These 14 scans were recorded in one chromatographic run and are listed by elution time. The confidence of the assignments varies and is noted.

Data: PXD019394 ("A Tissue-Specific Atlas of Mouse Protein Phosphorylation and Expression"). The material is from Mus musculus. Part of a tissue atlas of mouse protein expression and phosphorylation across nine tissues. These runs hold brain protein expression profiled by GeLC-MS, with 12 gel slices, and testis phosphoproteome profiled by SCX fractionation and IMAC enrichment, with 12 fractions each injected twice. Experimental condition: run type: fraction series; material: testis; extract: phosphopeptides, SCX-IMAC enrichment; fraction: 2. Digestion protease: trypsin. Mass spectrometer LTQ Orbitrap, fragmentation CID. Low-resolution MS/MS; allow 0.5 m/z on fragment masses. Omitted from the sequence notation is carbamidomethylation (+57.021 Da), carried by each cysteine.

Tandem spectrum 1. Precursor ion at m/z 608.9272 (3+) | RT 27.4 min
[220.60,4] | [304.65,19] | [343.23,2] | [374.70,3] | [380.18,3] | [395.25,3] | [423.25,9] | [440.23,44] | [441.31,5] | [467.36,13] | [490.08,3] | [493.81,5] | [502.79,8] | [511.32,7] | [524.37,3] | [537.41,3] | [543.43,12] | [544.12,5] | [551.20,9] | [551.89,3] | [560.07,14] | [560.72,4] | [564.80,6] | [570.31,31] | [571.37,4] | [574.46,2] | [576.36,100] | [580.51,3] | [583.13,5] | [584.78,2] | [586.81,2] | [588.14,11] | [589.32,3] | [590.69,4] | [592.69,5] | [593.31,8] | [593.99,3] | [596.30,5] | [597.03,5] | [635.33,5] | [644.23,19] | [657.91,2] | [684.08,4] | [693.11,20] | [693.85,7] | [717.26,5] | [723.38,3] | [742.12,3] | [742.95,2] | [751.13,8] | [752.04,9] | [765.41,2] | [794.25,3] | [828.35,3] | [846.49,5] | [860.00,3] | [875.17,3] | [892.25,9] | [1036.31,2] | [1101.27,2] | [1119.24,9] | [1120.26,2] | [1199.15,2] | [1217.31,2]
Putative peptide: T(+79.97)PGNQATAASGT(+79.97)PAPPAR, probability 90% or TPGNQAT(+79.97)AASGT(+79.97)PAPPAR, probability 5%
The doubt is over which residue is modified.
Formula: C69H115N23O31P2 | Precursor mass error: -0.4 ppm | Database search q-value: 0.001 | Protein's organism: Mus musculus
Fragment matches under the best match: 304.65: y6++ | 343.23: y3 | 374.70: y8-H3PO4++ | 423.25: y4-NH3 | 440.23: y4 | 467.36: y9++ | 502.79: y10++ | 511.32: y5 | 551.20: b6-H3PO4 | 560.07: b12-H3PO4++ or b5-H2O | 576.36: parent-H3PO4+++ | 644.23: b14-H3PO4++ | 657.91: b13++ | 693.11: b15-H3PO4++ or b14++ | 723.38: b8-H3PO4 | 828.35: y8-H2O | 846.49: y8 | 892.25: b9 | 1036.31: b11 | 1217.31: b12

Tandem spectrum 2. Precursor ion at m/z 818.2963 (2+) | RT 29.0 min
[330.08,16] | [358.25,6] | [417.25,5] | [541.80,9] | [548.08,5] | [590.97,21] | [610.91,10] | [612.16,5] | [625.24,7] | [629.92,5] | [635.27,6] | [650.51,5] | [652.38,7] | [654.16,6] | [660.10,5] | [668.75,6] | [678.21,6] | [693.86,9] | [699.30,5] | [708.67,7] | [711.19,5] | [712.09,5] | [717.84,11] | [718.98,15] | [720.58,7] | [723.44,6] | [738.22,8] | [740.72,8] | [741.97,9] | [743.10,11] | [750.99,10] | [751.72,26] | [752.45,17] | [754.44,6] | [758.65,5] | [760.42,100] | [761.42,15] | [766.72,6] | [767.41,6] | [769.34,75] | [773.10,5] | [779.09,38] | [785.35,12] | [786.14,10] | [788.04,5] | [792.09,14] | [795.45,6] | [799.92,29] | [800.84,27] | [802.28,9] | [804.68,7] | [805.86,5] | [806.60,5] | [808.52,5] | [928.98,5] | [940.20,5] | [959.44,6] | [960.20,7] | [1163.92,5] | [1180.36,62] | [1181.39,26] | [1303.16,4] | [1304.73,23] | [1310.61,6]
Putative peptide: NSSS(+79.97)PPS(+79.97)PSSMNQR, probability 60% or NSSS(+79.97)PPSPS(+79.97)SMNQR, probability 25%
The doubt is over which residue is modified.
Protein's organism: Mus musculus
Fragment matches under the best match: 358.25: b4-H3PO4 | 417.25: y3 | 541.80: y10-H3PO4++ | 548.08: y4 | 590.97: y10++ | 625.24: y11-H3PO4++ | 635.27: y5 | 668.75: y12-H3PO4++ | 717.84: y12++ | 752.45: y13-H2O++ | 769.34: parent-H3PO4++ | 802.28: y7-NH3 | 1180.36: y10 | 1181.39: y10 iso1

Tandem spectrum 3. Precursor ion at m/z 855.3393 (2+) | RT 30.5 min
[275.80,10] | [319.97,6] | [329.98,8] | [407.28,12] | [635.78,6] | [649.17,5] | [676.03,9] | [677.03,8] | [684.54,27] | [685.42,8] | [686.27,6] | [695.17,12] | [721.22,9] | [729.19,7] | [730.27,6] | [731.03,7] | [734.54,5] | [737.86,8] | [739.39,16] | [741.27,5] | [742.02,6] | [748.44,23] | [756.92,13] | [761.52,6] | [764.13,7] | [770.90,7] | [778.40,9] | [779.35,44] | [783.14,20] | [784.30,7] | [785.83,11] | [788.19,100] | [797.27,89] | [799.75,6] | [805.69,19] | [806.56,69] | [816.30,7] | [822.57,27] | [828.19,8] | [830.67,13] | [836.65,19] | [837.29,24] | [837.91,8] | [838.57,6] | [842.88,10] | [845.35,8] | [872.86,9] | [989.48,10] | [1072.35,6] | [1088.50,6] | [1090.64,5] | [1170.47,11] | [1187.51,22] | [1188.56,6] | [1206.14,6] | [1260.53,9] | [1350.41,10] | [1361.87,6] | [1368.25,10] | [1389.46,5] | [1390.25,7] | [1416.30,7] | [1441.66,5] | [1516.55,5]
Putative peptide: EVLT(+79.97)PTS(+79.97)TSDNETR, probability 35% or EVLT(+79.97)PT(+79.97)STSDNETR, probability 25% or EVLT(+79.97)PTSTS(+79.97)DNETR, probability 25% or EVLT(+79.97)PTSTSDNET(+79.97)R, probability 5%
The doubt is over which residue is modified.
Protein's organism: Mus musculus
Fragment matches under the best match: 635.78: y11-H3PO4++ | 721.22: y6 or b6 | 741.27: y12++ | 806.56: parent-H3PO4++ | 822.57: y7 | 989.48: y8 or b8 | 1072.35: y9-H2O | 1170.47: y10-NH3 | 1187.51: y10 | 1188.56: y10 iso1 | 1350.41: y11-H2O | 1368.25: y11

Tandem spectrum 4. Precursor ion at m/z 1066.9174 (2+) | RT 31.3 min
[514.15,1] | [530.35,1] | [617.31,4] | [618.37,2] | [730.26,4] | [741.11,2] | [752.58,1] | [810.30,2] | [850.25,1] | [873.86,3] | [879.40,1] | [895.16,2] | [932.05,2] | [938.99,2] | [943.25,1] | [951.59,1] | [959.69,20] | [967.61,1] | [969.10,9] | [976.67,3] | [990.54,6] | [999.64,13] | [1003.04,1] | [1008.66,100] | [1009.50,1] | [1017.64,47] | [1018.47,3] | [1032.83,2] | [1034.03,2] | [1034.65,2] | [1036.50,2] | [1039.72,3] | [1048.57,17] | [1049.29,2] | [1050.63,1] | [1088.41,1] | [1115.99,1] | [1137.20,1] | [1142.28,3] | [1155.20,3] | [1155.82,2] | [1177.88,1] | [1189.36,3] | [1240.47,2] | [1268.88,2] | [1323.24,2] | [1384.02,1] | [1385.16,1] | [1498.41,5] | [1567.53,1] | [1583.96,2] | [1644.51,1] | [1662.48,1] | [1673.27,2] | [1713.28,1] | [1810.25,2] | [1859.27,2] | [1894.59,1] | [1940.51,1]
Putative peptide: SATLSS(+79.97)TESTAS(+79.97)GM(+15.99)QDEVR, probability 20% or SATLS(+79.97)STESTAS(+79.97)GM(+15.99)QDEVR, probability 15% or SATLSST(+79.97)ESTAS(+79.97)GM(+15.99)QDEVR, probability 15% or S(+79.97)ATLSSTESTAS(+79.97)GM(+15.99)QDEVR, probability 15% or none of these, probability 35%
The doubt is over which residue is modified.
Fragment matches under the best match: 990.54: y9-H3PO4 | 1017.64: parent-H3PO4++ | 1189.36: y10 | 1662.48: y15-H3PO4 | 1673.27: y14

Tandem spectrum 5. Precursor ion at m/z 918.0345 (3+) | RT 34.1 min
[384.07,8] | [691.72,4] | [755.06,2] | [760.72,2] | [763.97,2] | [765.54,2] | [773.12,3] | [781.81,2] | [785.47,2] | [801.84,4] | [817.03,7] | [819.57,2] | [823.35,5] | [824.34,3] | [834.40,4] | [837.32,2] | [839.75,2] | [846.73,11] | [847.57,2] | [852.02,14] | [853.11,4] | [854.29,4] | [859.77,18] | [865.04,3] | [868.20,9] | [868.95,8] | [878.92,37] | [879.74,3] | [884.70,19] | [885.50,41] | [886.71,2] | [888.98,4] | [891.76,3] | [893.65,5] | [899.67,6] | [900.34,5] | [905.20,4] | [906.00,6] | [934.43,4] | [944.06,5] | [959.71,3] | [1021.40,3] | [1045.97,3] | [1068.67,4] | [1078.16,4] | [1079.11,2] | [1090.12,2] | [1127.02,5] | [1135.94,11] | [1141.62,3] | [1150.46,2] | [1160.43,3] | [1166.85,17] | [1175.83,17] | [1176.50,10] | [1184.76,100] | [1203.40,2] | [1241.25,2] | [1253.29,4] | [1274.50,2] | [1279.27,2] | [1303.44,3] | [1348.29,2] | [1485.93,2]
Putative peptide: VNAVPGGS(+79.97)LSDDS(+79.97)DQESSPESTGQTK, probability 50% or VNAVPGGS(+79.97)LS(+79.97)DDSDQESSPESTGQTK, probability 20% or VNAVPGGSLS(+79.97)DDS(+79.97)DQESSPESTGQTK, probability 10% or none of these, probability 20%
The doubt is over which residue is modified.
Fragment matches under the best match: 384.07: b4 | 801.84: b15++ | 846.73: y16-H3PO4++ | 885.50: parent-H3PO4+++ | 934.43: y9 | 1021.40: y10 | 1135.94: y22-H3PO4++ | 1150.46: y11 | 1160.43: b22++ | 1175.83: y22-H2O++ | 1184.76: y22++

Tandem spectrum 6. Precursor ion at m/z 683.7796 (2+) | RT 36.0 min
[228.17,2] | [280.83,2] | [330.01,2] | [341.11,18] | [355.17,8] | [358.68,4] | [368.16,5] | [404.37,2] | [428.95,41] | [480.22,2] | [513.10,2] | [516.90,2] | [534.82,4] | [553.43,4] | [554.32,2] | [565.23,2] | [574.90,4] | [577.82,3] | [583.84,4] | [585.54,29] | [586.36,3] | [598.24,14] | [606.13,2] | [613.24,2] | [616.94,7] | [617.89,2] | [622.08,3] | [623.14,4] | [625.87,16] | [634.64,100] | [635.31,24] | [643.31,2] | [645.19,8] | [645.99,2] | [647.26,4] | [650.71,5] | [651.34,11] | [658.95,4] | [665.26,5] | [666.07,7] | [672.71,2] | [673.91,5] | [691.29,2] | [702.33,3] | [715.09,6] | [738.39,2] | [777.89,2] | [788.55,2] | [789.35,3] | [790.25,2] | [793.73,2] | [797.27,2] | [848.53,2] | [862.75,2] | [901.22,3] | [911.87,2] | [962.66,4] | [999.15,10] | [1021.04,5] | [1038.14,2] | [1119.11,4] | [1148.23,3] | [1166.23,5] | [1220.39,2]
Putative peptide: SLS(+79.97)PLSGT(+79.97)TDTK, probability 40% or SLS(+79.97)PLSGTT(+79.97)DTK, probability 35% or SLS(+79.97)PLSGTTDT(+79.97)K, probability 10% or SLS(+79.97)PLS(+79.97)GTTDTK, probability 10%
The doubt is over which residue is modified.
Protein's organism: Mus musculus
Fragment matches under the best match: 368.16: b3 | 480.22: b5-H3PO4 | 583.84: y10++ | 634.64: parent-H3PO4++ | 645.19: y5 | 647.26: b6-H2O | 665.26: b6 | 691.29: y7-H3PO4 | 702.33: y6 | 789.35: y7 | 790.25: y7 iso1 | 901.22: y9-H3PO4 | 999.15: y9 | 1119.11: b10 | 1148.23: y10-H2O | 1166.23: y10 | 1220.39: b11

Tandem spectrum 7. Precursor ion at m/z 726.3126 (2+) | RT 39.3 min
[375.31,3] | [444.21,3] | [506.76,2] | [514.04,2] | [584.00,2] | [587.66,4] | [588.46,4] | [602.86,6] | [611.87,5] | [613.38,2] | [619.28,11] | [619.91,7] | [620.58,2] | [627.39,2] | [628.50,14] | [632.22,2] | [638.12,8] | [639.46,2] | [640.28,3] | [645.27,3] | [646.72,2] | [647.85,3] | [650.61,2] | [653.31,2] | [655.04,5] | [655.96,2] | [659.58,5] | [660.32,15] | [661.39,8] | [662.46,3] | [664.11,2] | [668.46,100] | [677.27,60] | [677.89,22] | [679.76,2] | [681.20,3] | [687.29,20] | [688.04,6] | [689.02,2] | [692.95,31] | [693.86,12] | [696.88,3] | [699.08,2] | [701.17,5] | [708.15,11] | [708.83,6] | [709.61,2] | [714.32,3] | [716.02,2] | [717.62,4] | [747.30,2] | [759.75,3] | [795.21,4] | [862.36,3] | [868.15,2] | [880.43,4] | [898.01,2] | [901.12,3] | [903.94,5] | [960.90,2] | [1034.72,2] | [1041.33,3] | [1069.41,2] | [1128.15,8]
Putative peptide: LPISS(+79.97)GSTSS(+79.97)SRI, probability 20% or LPISSGS(+79.97)TSS(+79.97)SRI, probability 15% or LPISS(+79.97)GS(+79.97)TSSSRI, probability 10% or LPISS(+79.97)GSTS(+79.97)SSRI, probability 10% or none of these, probability 45%
The doubt is over which residue is modified.
Fragment matches under the best match: 375.31: y3 | 444.21: y4-H3PO4 | 632.22: y6-H3PO4 | 677.27: parent-H3PO4++ | 1041.33: y9 | 1128.15: y10

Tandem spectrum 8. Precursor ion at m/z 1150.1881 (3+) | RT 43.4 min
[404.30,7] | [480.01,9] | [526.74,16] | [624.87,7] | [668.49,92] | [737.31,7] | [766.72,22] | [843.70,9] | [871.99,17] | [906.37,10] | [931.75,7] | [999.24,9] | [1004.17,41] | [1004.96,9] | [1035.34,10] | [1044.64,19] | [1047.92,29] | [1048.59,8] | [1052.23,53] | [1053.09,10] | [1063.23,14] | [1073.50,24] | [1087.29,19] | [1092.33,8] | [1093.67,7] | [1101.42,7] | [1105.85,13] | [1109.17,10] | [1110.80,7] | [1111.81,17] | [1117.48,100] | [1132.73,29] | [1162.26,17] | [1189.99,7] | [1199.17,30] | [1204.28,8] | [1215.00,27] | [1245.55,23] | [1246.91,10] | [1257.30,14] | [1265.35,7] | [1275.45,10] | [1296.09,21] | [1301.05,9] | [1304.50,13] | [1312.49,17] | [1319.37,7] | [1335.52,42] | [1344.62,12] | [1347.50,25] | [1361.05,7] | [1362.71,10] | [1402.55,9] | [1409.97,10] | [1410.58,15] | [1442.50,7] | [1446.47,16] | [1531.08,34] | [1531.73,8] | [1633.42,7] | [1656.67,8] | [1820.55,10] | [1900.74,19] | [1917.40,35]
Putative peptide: AQSTNQTQTDSLS(+79.97)PS(+79.97)PNPVSPVPLNNPTSGPR, probability 85% or none of these, probability 15%
Formula: C137H224N42O58P2 | Precursor mass error: +2.3 ppm | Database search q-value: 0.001 | Protein's organism: Mus musculus
Fragment matches: 526.74: y10++ | 624.87: y12++ | 668.49: y13++ | 871.99: y17++ | 906.37: y18-H3PO4++ | 1004.17: y19++ | 1035.34: y10-NH3 | 1052.23: y10 | 1053.09: y10 iso1 | 1087.29: y20++ | 1101.42: b20++ | 1117.48: parent-H3PO4+++ | 1162.26: b11 | 1189.99: b22-H2O++ | 1199.17: b22++ | 1257.30: b12-H2O | 1275.45: b12 | 1304.50: b24++ | 1312.49: b25-H3PO4++ | 1335.52: y13 | 1410.58: y26++ | 1442.50: b13 | 1531.08: y28++ | 1531.73: y15 | 1917.40: b17

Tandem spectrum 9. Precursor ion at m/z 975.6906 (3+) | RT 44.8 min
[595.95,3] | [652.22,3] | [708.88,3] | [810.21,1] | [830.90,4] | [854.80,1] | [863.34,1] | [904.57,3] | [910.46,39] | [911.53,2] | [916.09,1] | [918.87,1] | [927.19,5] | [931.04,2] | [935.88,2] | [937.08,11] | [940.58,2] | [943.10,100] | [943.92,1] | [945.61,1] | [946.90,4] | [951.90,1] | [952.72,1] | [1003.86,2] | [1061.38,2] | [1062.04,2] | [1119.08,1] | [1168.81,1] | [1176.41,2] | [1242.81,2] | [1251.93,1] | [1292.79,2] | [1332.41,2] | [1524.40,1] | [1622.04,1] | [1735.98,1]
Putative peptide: (-17.03)-QGAS(+79.97)S(+79.97)DDDDDSCIIIEDTEDNKDPK, probability 85% or none of these, probability 15%
Formula: C109H171N29O59P2S | Precursor mass error: +1.1 ppm | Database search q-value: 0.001 | Protein's organism: Mus musculus
Fragment matches: 595.95: y10++ | 652.22: y11++ | 708.88: y12++ | 937.08: y16-H2O++ | 943.10: parent-H3PO4+++ | 946.90: y16++ | 1003.86: y17++ | 1524.40: b14-H3PO4

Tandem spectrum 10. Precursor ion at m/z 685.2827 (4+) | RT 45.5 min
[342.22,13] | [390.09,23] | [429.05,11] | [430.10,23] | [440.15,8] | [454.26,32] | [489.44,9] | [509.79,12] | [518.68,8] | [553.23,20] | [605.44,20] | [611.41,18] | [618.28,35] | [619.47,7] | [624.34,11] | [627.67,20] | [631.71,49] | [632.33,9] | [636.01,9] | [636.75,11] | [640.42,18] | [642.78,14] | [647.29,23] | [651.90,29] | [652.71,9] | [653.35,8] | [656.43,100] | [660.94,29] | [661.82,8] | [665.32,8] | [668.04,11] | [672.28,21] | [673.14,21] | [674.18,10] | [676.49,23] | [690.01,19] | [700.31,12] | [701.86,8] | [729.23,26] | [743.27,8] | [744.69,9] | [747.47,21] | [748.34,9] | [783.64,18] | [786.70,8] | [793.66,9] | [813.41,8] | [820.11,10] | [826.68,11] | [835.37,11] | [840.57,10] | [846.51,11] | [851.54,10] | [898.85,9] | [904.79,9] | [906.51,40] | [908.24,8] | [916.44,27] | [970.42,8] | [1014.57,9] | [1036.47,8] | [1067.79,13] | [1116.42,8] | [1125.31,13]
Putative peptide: LAALALAS(+79.97)SENSST(+79.97)PEECEEVNEK, probability 15% or LAALALASS(+79.97)ENSST(+79.97)PEECEEVNEK, probability 15% or LAALALASSENS(+79.97)ST(+79.97)PEECEEVNEK, probability 10% or LAALALAS(+79.97)SENS(+79.97)STPEECEEVNEK, probability 10% or none of these, probability 50%
The doubt is over which residue is modified.
Fragment matches under the best match: 390.09: y3 | 440.15: b5 | 454.26: y7++ | 518.68: y8++ | 553.23: b6 | 618.28: y5 | 619.47: y5 iso1 | 624.34: b7 | 631.71: y10++ | 660.94: parent-H3PO4++++ | 690.01: b14-H3PO4++ | 747.47: y6 | 748.34: y6 iso1 | 916.44: b17++ | 1036.47: y8 | 1116.42: b20-H2O++ | 1125.31: b20++

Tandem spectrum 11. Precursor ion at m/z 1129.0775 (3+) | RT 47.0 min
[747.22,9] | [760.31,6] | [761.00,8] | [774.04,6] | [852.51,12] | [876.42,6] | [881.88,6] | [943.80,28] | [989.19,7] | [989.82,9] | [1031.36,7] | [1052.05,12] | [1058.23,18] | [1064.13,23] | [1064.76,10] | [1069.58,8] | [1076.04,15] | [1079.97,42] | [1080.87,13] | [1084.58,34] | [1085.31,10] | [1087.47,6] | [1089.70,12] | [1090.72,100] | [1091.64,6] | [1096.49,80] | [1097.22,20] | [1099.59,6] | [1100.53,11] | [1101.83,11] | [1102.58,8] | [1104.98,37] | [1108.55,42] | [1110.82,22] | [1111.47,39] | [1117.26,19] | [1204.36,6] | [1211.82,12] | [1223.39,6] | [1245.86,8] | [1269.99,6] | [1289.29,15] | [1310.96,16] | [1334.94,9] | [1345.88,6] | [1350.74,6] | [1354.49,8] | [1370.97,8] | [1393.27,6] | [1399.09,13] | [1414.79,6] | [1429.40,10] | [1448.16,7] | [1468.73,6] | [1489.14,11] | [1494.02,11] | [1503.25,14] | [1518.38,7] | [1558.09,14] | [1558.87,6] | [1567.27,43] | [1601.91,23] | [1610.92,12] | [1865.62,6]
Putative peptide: EGSWEKPNDDSFQNSGAQSS(+79.97)PETS(+79.97)MFESM(+15.99), probability 20% or EGSWEKPNDDSFQNSGAQSS(+79.97)PET(+79.97)SMFESM(+15.99), probability 15% or EGSWEKPNDDSFQNSGAQS(+79.97)S(+79.97)PETSMFESM(+15.99), probability 10% or EGSWEKPNDDSFQNS(+79.97)GAQSS(+79.97)PETSMFESM(+15.99), probability 5% or none of these, probability 50%
The doubt is over which residue is modified.
Fragment matches under the best match: 761.00: b13++ | 852.51: b15-H2O++ | 989.82: b18++ | 1096.49: parent-H3PO4+++ | 1223.39: y10-H3PO4 | 1354.49: b24-H2O++ | 1399.09: y24++ | 1414.79: y25-H3PO4++ | 1429.40: b25++ | 1494.02: b26-NH3++ or b26-H2O++ | 1558.09: b27-H2O++ | 1567.27: b27++ | 1610.92: b28++ | 1865.62: y16

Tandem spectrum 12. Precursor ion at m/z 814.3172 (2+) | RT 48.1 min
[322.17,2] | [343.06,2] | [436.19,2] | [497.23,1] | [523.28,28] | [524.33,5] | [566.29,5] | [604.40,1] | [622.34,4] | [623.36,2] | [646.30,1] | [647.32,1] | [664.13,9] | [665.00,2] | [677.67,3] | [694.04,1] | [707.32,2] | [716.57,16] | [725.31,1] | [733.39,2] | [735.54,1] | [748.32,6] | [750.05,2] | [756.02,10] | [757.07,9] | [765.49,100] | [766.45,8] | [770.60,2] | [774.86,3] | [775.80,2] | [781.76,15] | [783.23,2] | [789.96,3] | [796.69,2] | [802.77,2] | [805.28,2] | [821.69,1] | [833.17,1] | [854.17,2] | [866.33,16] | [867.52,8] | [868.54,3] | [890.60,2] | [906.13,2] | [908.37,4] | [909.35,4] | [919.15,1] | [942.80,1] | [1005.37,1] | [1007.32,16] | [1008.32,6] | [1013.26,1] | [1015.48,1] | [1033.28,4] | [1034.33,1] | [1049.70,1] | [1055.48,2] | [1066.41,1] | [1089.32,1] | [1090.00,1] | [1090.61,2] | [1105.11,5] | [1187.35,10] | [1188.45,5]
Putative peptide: SGES(+79.97)PGS(+79.97)PFVSNFR, probability 90% or S(+79.97)GESPGS(+79.97)PFVSNFR, probability 10%
The doubt is over which residue is modified.
Formula: C64H96N18O28P2 | Precursor mass error: +5.0 ppm
Fragment matches under the best match: 322.17: y2 | 343.06: b4-H3PO4 | 436.19: y3 | 523.28: y4 | 524.33: y4 iso1 | 622.34: y5 | 623.36: y5 iso1 | 664.13: b7-H3PO4 | 665.00: b7-H3PO4 iso1 | 677.67: y11++ | 765.49: parent-H3PO4++ | 866.33: y7 | 867.52: y7 iso1 | 908.37: b9-H3PO4 | 1007.32: b10-H3PO4 | 1008.32: b10-H3PO4 iso1 | 1033.28: y8 | 1034.33: y8 iso1 | 1105.11: b10 | 1187.35: y10 | 1188.45: y10 iso1

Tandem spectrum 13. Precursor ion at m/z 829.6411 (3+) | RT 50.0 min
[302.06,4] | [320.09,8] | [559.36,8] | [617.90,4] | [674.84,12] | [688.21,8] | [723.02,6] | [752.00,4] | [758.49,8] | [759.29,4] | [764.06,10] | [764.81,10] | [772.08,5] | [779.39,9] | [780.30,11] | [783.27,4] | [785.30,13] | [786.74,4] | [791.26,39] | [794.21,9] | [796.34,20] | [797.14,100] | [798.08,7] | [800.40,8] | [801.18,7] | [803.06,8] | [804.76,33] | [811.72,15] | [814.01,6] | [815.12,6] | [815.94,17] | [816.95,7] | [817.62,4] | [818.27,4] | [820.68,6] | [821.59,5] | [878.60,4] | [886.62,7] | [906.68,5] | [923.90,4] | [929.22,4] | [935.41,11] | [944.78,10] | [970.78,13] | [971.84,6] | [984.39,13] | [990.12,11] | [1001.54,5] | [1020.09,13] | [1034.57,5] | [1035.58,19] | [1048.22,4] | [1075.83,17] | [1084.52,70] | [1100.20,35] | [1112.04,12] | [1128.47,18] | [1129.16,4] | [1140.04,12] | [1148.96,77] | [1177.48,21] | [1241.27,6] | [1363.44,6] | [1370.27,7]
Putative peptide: FVEWLKNAEEES(+79.97)ES(+79.97)EAEEGD, probability 99%
Formula: C99H145N23O48P2 | Precursor mass error: -2.9 ppm | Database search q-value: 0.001 | Protein's organism: Mus musculus
Fragment matches: 302.06: y3-H2O | 320.09: y3 | 559.36: b9++ | 723.02: b12-H3PO4++ | 772.08: b12++ | 785.30: b6-H2O | 797.14: parent-H3PO4+++ | 935.41: b15-H3PO4++ | 970.78: b16-H3PO4++ | 984.39: b15++ | 1020.09: b16++ | 1035.58: b17-H3PO4++ | 1075.83: b17-H2O++ or b17-NH3++ | 1084.52: b17++ | 1100.20: b18-H3PO4++ | 1112.04: y18-H2O++ or y9 | 1128.47: b19-H3PO4++ | 1140.04: b18-H2O++ | 1148.96: b18++ | 1177.48: b19++ | 1241.27: y10 | 1370.27: y11

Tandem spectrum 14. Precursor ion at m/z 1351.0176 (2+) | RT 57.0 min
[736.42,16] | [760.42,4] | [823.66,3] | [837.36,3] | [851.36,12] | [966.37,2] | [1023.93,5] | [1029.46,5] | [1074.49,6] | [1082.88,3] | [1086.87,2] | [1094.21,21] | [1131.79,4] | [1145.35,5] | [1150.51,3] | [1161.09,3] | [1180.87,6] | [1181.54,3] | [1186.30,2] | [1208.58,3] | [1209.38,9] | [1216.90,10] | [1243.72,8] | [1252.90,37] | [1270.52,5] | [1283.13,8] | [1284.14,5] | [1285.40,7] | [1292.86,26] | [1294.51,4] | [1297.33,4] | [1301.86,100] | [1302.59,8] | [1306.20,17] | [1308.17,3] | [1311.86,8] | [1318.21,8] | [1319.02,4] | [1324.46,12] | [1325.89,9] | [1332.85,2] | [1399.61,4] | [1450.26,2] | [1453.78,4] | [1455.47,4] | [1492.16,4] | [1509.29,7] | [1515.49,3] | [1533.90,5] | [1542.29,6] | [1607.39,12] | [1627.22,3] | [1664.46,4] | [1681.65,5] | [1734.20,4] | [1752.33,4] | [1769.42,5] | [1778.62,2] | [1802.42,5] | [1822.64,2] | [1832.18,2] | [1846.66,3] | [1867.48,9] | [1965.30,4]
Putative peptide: GLAVAGGGES(+79.97)SDS(+79.97)EDDGWDIGYLDR, probability 45% or GLAVAGGGES(+79.97)S(+79.97)DSEDDGWDIGYLDR, probability 30% or GLAVAGGGESS(+79.97)DS(+79.97)EDDGWDIGYLDR, probability 25%
The doubt is over which residue is modified.
Protein's organism: Mus musculus
Fragment matches under the best match: 736.42: y6 | 851.36: y7 | 966.37: b11 | 1094.21: y9 | 1131.79: y21-H3PO4++ | 1145.35: y20++ | 1150.51: b13-H3PO4 | 1180.87: y21++ | 1209.38: y10 | 1216.90: y23-H3PO4++ | 1301.86: parent-H3PO4++ | 1324.46: y11 | 1509.29: b16-H3PO4 | 1607.39: b16 | 1664.46: b17 | 1867.48: b19-H3PO4